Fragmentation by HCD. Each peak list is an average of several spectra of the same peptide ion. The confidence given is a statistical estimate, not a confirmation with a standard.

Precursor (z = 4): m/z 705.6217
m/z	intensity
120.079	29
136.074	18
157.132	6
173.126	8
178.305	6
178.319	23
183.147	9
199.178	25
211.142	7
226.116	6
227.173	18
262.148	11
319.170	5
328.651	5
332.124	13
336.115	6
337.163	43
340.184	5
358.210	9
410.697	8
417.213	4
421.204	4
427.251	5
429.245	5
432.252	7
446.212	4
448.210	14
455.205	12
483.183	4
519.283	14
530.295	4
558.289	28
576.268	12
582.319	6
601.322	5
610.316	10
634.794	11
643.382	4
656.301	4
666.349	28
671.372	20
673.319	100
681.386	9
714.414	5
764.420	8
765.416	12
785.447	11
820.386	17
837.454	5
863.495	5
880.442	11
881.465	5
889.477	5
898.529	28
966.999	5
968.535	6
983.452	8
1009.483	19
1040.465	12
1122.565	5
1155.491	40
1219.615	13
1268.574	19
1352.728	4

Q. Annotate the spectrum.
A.
| m/z | ion |
|---|---|
| 673.32 | y6 |
| 337.16 | y6++ |
| 1155.49 | y10 |
| 120.08 | immonium F |
| 558.29 | b5 |
| 199.18 | a2 |
| 671.37 | b6 |
| 1268.57 | y11 |
| 227.17 | b2 |
| 136.07 | immonium Y |
| 820.39 | y7 |
| 448.21 | y4 |
| 332.12 | internal MAE |
| 576.27 | y5 |
| 1040.47 | y9 |
| 262.15 | y2 |
| 634.79 | y11++ |
| 183.15 | internal IP-CO |
| 358.21 | b3 |
| 983.45 | y8 |
| 410.70 | y7++ |
| 211.14 | internal IP |
| 582.32 | internal PSLLGN |
| 968.54 | b9 |
| 226.12 | internal PQ |
| 336.12 | internal N(+0.98)GY |
| 429.25 | b4 |
| 1122.57 | y21-H2O++ |
| 340.18 | internal EIP |
| 328.65 | y6-NH3++ |
| 483.18 | internal N(+0.98)GYF |
| 530.30 | a5 |
| 643.38 | a6 |

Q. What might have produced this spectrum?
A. IIMAEIPSLLGNVTVIN(+0.98)GYFPQGESR
How sure: 99%

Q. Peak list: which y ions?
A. y2, y4, y5, y6, y7, y8, y9, y10 and y11.